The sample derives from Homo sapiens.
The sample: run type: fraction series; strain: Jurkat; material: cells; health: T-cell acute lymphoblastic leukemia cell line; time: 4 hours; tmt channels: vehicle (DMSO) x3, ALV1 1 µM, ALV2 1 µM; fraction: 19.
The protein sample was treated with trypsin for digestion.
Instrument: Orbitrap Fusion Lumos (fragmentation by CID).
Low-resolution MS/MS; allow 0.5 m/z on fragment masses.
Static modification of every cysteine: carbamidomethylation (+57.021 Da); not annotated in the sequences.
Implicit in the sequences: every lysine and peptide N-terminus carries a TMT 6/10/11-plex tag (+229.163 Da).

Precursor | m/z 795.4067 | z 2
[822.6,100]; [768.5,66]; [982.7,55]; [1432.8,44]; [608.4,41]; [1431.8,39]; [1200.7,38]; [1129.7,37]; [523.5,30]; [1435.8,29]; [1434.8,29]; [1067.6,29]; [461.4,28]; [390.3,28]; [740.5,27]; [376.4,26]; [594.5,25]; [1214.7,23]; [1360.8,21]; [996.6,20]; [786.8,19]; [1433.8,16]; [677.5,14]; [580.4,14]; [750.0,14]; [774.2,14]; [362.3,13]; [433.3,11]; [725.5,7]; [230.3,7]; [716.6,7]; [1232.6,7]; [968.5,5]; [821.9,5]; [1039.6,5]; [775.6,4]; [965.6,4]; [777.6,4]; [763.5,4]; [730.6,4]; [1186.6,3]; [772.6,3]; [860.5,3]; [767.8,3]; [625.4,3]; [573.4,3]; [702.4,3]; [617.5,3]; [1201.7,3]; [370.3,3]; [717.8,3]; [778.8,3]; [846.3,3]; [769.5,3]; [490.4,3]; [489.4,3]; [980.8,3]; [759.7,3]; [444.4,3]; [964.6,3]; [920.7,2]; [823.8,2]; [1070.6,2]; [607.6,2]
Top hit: CAFCPMAFK
Estimated probability: 99%
Close rivals: n/a
Molecular formula: C66[13C]8H114N14[15N]2O16S3 | Theoretical neutral mass: 1588.7970 Da | Precursor mass error: +1.2 ppm | Matched intensity: 68% | Bonds covered: 8 of 8 | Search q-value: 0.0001
Explained peaks:
- y5, 822.6
- b4, 768.5
- y6, 982.7
- b3, 608.4
- y8, 1200.7
- y7, 1129.7
- y2, 523.5
- b7, 1067.6
- b2, 461.4
- b1, 390.3
- a4, 740.5
- y1, 376.4
- y3, 594.5
- b8, 1214.7
- b6, 996.6
- precursor-H2O++, 786.8
- a3, 580.4
- a1, 362.3
- a2, 433.3
- y4, 725.5
- a6, 968.5
- a7, 1039.6
- y6-NH3, 965.6
- a8, 1186.6
- y8 13C, 1201.7
- b4 13C, 769.5
- b2-NH3, 444.4
- y6-H2O, 964.6
- y5 13C, 823.8